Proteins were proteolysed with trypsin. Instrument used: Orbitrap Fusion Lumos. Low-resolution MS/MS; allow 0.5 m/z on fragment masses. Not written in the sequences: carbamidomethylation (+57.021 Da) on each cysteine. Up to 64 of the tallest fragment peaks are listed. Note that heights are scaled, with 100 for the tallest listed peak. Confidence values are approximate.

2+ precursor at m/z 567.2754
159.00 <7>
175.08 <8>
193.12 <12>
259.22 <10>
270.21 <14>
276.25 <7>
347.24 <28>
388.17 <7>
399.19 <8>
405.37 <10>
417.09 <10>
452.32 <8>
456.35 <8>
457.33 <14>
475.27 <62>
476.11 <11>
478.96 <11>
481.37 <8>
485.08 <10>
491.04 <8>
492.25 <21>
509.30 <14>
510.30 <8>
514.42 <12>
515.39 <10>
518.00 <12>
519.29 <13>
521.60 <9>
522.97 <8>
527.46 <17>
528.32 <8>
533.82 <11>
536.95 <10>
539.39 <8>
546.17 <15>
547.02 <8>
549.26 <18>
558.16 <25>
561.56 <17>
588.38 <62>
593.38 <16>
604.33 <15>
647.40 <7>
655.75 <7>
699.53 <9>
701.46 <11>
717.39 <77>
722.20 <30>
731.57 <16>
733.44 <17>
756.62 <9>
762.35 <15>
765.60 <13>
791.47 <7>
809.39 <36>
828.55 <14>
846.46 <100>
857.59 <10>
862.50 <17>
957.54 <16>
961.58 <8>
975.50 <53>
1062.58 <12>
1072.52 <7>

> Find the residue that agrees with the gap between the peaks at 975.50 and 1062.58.
The residue matching the gap of 87.08 is serine (S), residue mass 87.03.

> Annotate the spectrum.
| m/z | ion |
|---|---|
| 175.08 | y1+ +R |
| 276.25 | y2+ +T |
| 347.24 | y3+ +A |
| 475.27 | y4+ +Q |
| 588.38 | y5+ +I |
| 717.39 | y6+ +E |
| 846.46 | y7+ +E |
| 975.50 | y8+ +E |
| 1062.58 | y9+ +S |
| 159.00 | b2+ +AS |
| 417.09 | b4+ +EE |
| 546.17 | b5+ +E |
| 522.97 | y9-H2O++ |
| 270.21 | b3-H2O+ |
| 399.19 | b4-H2O+ |
| 558.16 | prec-H2O++ |
| 476.11 | y4+ iso1 |

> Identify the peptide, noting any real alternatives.
ASEEEIQATR (99%)

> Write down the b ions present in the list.
b2, b4 and b5.